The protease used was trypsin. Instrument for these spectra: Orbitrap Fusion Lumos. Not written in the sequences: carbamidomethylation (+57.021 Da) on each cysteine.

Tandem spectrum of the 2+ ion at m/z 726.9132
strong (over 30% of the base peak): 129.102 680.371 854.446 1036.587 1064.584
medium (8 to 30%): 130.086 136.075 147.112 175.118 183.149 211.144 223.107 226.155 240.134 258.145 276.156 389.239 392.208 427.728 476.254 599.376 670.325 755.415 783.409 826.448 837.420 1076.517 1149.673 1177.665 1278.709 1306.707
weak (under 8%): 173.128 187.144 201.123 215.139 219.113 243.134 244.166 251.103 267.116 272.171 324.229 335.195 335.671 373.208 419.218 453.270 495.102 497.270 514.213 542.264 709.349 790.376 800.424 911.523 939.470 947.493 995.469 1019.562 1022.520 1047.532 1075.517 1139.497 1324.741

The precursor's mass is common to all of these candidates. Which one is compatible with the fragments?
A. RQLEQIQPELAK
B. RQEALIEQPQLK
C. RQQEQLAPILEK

C

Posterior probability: 0.99
Annotation:
147.112 y1 +K
276.156 y2 +E
389.239 y3 +L
599.376 y5 +PI
542.264 b4
670.325 b5 +Q
783.409 b6 +L
392.208 b6^2
854.446 b7 +A
427.728 b7^2
476.254 b8^2 +P
1064.584 b9 +I
1177.665 b10 +L
1306.707 b11 +E
129.102 y1-H2O
130.086 y1-NH3
258.145 y2-H2O
1278.709 y11-H2O
837.420 b7-NH3
419.218 b7-NH3^2
755.415 a6
826.448 a7
1036.587 a9
1149.673 a10
183.149 internal PI-CO
211.144 internal PI
215.139 internal LE-CO
243.134 internal LE
324.229 internal PIL
453.270 internal PILE